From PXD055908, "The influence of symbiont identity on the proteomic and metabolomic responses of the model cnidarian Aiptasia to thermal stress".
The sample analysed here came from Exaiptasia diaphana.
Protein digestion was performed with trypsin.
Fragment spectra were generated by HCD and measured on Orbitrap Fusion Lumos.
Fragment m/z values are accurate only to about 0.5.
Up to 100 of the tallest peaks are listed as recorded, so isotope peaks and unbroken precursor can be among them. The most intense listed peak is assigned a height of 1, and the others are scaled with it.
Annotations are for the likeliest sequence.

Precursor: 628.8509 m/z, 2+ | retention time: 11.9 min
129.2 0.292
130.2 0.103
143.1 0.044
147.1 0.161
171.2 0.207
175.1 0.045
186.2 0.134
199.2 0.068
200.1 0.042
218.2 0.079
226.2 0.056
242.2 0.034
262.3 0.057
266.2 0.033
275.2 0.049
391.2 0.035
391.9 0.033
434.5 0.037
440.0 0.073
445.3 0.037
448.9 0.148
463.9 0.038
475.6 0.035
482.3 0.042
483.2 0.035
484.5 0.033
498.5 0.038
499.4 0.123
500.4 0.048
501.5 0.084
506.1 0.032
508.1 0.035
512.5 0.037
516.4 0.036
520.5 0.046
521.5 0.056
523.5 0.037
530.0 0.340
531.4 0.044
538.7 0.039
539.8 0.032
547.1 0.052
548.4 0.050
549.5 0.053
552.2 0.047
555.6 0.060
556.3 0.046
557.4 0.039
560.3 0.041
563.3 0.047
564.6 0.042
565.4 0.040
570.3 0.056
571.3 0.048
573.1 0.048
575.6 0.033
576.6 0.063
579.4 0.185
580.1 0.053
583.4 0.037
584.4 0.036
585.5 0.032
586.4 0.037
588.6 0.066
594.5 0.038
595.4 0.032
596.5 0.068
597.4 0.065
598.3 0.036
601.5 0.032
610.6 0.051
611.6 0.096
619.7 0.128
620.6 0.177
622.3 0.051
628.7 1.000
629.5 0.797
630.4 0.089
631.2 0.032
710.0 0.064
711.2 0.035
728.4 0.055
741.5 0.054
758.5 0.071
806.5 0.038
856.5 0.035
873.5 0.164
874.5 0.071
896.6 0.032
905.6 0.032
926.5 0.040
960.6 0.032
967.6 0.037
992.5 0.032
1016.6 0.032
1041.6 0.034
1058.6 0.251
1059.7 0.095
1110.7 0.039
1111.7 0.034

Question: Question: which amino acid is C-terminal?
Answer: The residue is lysine (K).

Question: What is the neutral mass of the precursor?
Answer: That works out to 1255.687 Da: (m/z − 1.00728) × 2.

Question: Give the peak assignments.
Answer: 147.1: y1 +K, 218.2: y2 +A, 445.3: y4 +NL, 758.5: y7 +QGQ, 873.5: y8 +D, 501.5: y9²⁺ +K, 1058.6: y10 +G, 530.0: y10²⁺, 579.4: y11²⁺ +V, 199.2: b2 +VV, 499.4: b5 +GKD, 926.5: b9, 1110.7: b11 +LA, 129.2: y1-H2O, 856.5: y8-NH3, 1041.6: y10-NH3, 482.3: b5-NH3, 171.2: a2, 619.7: parent-H2O²⁺, 500.4: b5+i, 874.5: y8+i, 1059.7: y10+i, 1111.7: b11+i

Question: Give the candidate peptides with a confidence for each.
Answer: VVGKDQGQNLAK, secure

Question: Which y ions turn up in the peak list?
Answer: y1, y2, y4, y7, y8, y9, y10 and y11.